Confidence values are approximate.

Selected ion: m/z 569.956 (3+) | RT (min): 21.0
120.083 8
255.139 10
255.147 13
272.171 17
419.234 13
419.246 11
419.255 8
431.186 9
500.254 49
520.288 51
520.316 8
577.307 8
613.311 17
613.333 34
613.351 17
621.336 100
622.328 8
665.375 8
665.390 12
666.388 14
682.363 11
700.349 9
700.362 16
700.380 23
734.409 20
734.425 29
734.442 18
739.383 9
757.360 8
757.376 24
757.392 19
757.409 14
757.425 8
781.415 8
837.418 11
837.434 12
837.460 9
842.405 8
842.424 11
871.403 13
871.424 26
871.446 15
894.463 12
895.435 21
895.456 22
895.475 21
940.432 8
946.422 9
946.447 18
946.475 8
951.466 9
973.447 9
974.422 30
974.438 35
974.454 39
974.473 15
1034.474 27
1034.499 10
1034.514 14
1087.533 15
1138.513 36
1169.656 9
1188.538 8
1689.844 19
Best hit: RDLDLSGNCLTTFPR
Certainty: 99%
Modified residues: none
Elemental formula: C72H118N22O24S
Explained intensity: 43%
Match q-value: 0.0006
Organism: Homo sapiens
Observed mass: 1706.846 Da
Identified fragments:
120.083 8 imm. F
255.139 10 unassigned
255.147 13 y2-NH3
272.171 17 y2
419.234 13 unassigned
419.246 11 y3
419.255 8 unassigned
431.186 9 unassigned
500.254 49 b4
520.288 51 y4
520.316 8 unassigned
577.307 8 unassigned
613.311 17 unassigned
613.333 34 b5
613.351 17 unassigned
621.336 100 y5
622.328 8 unassigned
665.375 8 unassigned
665.390 12 unassigned
666.388 14 unassigned
682.363 11 b6-H2O
700.349 9 unassigned
700.362 16 b6
700.380 23 unassigned
734.409 20 unassigned
734.425 29 y6
734.442 18 unassigned
739.383 9 b7-H2O
757.360 8 unassigned
757.376 24 b7
757.392 19 unassigned
757.409 14 unassigned
757.425 8 unassigned
781.415 8 unassigned
837.418 11 unassigned
837.434 12 y7
837.460 9 unassigned
842.405 8 unassigned
842.424 11 unassigned
871.403 13 unassigned
871.424 26 b8
871.446 15 unassigned
894.463 12 unassigned
895.435 21 unassigned
895.456 22 unassigned
895.475 21 unassigned
940.432 8 unassigned
946.422 9 unassigned
946.447 18 a9
946.475 8 unassigned
951.466 9 y8
973.447 9 unassigned
974.422 30 unassigned
974.438 35 b9
974.454 39 unassigned
974.473 15 unassigned
1034.474 27 unassigned
1034.499 10 unassigned
1034.514 14 unassigned
1087.533 15 b10
1138.513 36 unassigned
1169.656 9 unassigned
1188.538 8 unassigned
1689.844 19 unassigned

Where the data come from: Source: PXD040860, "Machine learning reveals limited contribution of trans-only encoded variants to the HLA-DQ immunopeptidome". Organism of origin: Homo sapiens. No protease was added before measurement. What were the spectra measured on? TripleTOF 5600.